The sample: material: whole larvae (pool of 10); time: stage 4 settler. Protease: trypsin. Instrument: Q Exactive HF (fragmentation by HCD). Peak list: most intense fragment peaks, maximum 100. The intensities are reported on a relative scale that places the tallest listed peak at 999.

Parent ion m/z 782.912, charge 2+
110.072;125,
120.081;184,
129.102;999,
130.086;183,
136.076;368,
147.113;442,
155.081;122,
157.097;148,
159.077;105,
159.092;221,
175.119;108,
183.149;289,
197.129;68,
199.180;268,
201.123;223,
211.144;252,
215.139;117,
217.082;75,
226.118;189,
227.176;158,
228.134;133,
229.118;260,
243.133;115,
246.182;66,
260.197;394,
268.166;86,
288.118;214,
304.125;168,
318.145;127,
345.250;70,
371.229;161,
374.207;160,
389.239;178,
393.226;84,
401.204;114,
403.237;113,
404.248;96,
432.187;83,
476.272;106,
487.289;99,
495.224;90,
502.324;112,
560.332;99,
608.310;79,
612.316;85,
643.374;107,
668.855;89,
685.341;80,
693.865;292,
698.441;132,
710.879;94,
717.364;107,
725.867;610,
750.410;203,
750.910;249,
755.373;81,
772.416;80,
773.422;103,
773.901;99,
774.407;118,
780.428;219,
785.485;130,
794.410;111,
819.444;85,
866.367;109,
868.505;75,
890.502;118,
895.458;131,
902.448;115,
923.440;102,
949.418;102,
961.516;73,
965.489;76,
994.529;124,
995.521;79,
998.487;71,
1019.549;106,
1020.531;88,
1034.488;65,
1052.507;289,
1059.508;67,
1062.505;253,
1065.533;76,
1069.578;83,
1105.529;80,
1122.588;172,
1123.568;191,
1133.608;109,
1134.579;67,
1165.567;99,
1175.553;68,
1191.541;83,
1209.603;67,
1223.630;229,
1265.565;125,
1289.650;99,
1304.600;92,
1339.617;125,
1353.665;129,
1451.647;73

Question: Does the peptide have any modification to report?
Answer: No, none.

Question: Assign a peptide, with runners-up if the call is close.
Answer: DLLTGAVDHHIAFR
Confidence: 0.98

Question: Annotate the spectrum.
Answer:
immonium H	110.072
immonium F	120.081
y1	175.119
a2	201.123
b2	229.118
y3	393.226
y11^2+	612.316
y5	643.374
y12^2+	668.855
precursor-18^2+	773.901
precursor-17^2+	774.407
y6	780.428
y7	895.458
y8	994.529
b10	1059.508
y10	1122.588
y11	1223.630
Likely also present: IPGYNSM[+15.9949]SPVIELK [z=2] - y1 147.113, b2 211.144, y2 260.197, b3 268.166, y3 389.239, y4 502.324, y6 698.441, b8 866.367, y9 1019.549, y12 1353.665